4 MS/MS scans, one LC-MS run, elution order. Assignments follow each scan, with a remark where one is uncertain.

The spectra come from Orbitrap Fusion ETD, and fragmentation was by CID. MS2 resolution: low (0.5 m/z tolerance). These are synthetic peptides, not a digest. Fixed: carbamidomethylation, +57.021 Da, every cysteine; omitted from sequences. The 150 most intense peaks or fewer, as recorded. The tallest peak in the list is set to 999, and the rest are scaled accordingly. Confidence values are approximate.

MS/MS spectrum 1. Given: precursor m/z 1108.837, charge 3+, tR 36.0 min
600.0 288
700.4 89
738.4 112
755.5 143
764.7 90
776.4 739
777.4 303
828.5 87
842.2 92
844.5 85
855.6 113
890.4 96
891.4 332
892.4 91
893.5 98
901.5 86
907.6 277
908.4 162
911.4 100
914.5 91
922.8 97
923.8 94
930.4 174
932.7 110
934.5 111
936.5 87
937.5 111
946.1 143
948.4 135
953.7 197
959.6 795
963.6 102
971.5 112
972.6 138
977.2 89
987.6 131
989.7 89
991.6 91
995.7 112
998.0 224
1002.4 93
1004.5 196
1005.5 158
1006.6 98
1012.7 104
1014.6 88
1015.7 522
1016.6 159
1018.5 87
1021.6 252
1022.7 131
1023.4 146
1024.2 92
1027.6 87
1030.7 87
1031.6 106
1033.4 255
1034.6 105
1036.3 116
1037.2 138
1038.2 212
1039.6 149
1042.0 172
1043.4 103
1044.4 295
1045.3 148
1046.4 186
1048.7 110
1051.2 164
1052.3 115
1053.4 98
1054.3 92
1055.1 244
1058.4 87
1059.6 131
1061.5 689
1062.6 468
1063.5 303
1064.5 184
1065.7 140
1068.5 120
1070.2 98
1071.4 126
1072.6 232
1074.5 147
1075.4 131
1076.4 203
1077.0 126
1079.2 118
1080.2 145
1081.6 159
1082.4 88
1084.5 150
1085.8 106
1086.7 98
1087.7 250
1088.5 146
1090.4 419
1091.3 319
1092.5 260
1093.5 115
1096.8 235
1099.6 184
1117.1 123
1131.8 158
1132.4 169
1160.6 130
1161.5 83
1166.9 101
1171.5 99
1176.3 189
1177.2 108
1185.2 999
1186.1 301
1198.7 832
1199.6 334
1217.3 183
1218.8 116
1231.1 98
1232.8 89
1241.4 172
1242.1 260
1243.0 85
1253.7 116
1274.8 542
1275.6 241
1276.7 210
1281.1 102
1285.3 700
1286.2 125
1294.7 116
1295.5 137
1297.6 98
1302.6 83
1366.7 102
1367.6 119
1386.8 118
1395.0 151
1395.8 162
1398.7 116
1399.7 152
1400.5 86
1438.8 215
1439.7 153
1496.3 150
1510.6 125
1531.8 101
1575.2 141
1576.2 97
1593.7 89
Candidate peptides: {"FNADSGYSIHSDSESQAETVHGLDGCASLLR selected as M+1": "98%"}
Formula: C138H211N41O53S
Labelled peaks:
y7 776.4
y8 891.4
y9 1004.5
y10 1061.5
y11 1198.7
y12 1297.6
y13 1398.7
y17^2+ 907.6
y19^2+ 1015.7
y22^2+ 1185.2
y24^2+ 1285.3
y25^2+ 1366.7
y27^2+ 1438.8
y27^3+ 959.6
y28^2+ 1496.3
y29^2+ 1531.8
b8 842.2
b14 1510.6
b22^2+ 1160.6
b23^2+ 1217.3
b24^2+ 1274.8
b30^2+ 1575.2
b10-18 1074.5
y7 isotope 777.4
y8 isotope 892.4
y9 isotope 1005.5
y10 isotope 1062.6
y11 isotope 1199.6

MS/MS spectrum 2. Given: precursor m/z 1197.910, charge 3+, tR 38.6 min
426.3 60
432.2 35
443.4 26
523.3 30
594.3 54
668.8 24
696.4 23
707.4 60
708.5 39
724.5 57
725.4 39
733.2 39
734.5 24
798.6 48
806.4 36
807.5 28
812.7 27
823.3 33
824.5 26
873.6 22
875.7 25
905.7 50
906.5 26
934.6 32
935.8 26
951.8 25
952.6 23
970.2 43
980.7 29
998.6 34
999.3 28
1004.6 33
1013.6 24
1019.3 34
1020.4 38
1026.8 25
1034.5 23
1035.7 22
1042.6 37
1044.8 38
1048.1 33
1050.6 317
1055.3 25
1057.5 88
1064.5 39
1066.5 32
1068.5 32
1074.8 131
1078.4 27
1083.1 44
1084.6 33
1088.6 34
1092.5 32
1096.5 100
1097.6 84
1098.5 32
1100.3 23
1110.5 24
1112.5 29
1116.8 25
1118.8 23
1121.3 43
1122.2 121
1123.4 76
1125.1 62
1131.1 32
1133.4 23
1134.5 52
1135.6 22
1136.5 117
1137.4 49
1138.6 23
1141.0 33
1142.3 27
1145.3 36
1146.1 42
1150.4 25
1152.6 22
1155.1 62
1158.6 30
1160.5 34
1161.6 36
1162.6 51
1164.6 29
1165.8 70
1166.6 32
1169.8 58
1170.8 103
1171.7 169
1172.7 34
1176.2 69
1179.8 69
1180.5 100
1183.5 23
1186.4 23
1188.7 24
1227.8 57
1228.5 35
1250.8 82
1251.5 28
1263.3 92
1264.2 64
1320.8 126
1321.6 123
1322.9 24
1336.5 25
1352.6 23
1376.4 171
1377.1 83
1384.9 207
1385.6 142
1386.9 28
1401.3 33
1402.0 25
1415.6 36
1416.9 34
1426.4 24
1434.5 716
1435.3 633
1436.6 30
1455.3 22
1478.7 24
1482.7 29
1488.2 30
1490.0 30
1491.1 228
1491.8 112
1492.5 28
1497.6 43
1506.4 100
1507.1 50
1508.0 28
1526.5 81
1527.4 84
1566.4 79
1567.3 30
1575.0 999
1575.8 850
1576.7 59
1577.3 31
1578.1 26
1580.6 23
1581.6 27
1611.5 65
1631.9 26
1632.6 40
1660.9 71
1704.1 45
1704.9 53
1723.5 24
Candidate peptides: {"LASGNPAIVQDAIVESSEGEAAQQ[+0.9840]EPEHGEDTIAK": "50%", "LASGNPAIVQDAIVESSEGEAAQ[+0.9840]QEPEHGEDTIAK": "40%"}
Labelled peaks (first sequence):
y10 1096.5
y20^2+ 1057.5
y21^2+ 1122.2
y22^2+ 1171.7
y26^2+ 1384.9
y27^2+ 1434.5
y28^2+ 1491.1
y29^2+ 1526.5
y30^2+ 1575.0
y30^3+ 1050.6
y33^3+ 1136.5
b8 724.5
b13 1250.8
b15 1478.7
y26-18^2+ 1376.4
y10 isotope 1097.6

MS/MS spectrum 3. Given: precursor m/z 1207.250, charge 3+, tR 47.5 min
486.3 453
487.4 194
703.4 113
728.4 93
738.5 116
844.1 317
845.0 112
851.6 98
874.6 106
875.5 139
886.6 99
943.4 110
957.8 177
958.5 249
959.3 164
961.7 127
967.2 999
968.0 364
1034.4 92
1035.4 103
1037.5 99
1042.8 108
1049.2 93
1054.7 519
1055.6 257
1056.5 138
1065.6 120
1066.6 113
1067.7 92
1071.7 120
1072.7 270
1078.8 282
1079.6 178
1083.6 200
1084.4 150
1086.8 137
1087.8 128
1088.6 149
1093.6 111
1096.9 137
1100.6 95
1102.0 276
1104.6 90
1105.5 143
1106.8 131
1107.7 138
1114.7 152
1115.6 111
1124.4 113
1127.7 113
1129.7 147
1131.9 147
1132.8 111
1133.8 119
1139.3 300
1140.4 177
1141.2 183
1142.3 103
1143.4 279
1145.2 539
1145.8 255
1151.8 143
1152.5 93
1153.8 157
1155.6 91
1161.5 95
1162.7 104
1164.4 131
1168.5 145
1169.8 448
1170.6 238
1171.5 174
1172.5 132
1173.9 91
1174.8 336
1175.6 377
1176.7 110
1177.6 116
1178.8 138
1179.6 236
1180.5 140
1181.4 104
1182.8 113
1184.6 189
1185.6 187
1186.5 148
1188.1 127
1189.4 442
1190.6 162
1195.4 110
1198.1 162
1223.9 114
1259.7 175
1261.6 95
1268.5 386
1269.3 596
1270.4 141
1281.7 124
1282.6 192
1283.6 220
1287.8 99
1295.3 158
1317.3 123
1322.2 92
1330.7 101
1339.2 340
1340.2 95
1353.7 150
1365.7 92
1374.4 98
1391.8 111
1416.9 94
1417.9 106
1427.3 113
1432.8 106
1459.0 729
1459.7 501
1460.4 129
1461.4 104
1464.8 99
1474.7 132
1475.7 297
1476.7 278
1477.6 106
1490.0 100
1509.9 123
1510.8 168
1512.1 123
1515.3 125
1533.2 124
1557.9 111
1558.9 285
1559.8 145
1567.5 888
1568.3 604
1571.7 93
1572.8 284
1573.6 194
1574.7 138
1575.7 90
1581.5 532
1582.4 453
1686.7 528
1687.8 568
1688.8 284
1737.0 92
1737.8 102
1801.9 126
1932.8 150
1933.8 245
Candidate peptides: {"ADIGTPSNFQHIGHVGWDPNTGFDLNNLDPELK selected as M+1": "75%", "ADIGTPSNFQHIGHVGWDPNTGFDLNN[+0.9840]LDPELK": "5%", "ADIGTPSNFQHIGHVGWDPNTGFDLN[+0.9840]NLDPELK": "5%"}
Labelled peaks (first sequence):
y4 486.3
y15 1686.7
y15^2+ 844.1
y16 1801.9
y20^2+ 1141.2
y21^2+ 1169.8
y28^2+ 1581.5
y28^3+ 1054.7
y31^3+ 1145.2
b11 1168.5
b12 1281.7
b18 1932.8
b18^2+ 967.2
b22^2+ 1151.8
b24^2+ 1282.6
b25^2+ 1339.2
b28^2+ 1509.9
b29^2+ 1567.5
b32^2+ 1737.0
b14^2+ or y13^2+ 738.5
y19^2+ or b20^2+ 1072.7
y13 or b14 1475.7
y4 isotope 487.4
y15 isotope 1687.8

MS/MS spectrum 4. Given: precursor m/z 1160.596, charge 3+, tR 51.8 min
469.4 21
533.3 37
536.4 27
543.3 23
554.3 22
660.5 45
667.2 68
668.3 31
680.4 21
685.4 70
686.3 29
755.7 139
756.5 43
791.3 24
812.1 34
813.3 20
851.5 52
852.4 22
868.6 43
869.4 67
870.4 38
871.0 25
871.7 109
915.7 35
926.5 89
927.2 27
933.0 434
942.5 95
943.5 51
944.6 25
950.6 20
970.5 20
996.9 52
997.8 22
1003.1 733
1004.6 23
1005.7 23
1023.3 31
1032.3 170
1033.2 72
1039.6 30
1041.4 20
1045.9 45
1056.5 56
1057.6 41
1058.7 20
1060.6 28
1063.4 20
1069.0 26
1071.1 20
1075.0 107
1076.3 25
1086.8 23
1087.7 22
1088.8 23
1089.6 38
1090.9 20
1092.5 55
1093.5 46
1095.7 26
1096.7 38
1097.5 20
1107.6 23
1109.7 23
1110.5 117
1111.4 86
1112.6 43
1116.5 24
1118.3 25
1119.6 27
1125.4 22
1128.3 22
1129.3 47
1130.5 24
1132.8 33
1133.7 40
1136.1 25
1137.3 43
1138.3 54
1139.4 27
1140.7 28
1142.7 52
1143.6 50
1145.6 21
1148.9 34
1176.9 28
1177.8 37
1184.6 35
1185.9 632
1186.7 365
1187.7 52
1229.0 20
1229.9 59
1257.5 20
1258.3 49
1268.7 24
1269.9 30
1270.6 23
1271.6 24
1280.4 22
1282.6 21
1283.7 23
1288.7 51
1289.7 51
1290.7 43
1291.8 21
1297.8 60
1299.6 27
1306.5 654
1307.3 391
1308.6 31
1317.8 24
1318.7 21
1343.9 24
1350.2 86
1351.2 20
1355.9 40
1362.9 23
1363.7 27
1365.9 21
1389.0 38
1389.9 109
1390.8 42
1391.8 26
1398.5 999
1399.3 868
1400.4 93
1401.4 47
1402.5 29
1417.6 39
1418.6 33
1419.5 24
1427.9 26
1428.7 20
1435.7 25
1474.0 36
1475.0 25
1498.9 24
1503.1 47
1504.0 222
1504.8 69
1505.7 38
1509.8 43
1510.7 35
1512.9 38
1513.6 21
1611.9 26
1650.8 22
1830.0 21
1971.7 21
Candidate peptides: none found